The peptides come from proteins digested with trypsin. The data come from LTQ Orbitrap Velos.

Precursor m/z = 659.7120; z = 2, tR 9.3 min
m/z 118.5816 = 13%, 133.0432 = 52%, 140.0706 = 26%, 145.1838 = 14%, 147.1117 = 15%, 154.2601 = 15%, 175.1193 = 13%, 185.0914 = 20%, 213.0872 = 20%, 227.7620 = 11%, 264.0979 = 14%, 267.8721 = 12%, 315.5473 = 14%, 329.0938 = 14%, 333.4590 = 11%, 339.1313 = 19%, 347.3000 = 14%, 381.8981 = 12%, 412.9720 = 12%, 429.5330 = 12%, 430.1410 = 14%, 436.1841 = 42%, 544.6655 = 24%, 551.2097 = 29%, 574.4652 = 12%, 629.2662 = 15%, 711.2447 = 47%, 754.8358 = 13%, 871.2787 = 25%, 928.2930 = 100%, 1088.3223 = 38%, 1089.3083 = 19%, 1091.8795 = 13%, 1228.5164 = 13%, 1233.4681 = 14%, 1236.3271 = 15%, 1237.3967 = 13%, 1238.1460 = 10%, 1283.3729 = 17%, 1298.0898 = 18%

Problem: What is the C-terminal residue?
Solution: K, that is, lysine.

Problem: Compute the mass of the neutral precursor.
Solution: The neutral mass is 1317.409 Da, from (m/z − 1.00728) × 2.

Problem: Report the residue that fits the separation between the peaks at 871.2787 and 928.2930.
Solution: The observed gap, 57.0143, agrees with the residue mass of glycine (G), 57.0215.

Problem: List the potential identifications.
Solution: ETC[+57.0215]GC[+57.0215]C[+57.0215]DC[+57.0215]EK
Probability: 99%
Close rivals: nothing close

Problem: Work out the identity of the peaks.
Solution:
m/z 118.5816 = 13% none, 133.0432 = 52% imm C(cam), 140.0706 = 26% none, 145.1838 = 14% none, 147.1117 = 15% y1, 154.2601 = 15% none, 175.1193 = 13% none, 185.0914 = 20% none, 213.0872 = 20% b2-H2O, 227.7620 = 11% none, 264.0979 = 14% none, 267.8721 = 12% none, 315.5473 = 14% none, 329.0938 = 14% none, 333.4590 = 11% none, 339.1313 = 19% none, 347.3000 = 14% none, 381.8981 = 12% none, 412.9720 = 12% none, 429.5330 = 12% none, 430.1410 = 14% b4-H2O, 436.1841 = 42% y3, 544.6655 = 24% y8^2, 551.2097 = 29% y4, 574.4652 = 12% none, 629.2662 = 15% none, 711.2447 = 47% y5, 754.8358 = 13% none, 871.2787 = 25% y6, 928.2930 = 100% y7, 1088.3223 = 38% y8, 1089.3083 = 19% none, 1091.8795 = 13% none, 1228.5164 = 13% none, 1233.4681 = 14% none, 1236.3271 = 15% none, 1237.3967 = 13% none, 1238.1460 = 10% none, 1283.3729 = 17% none, 1298.0898 = 18% none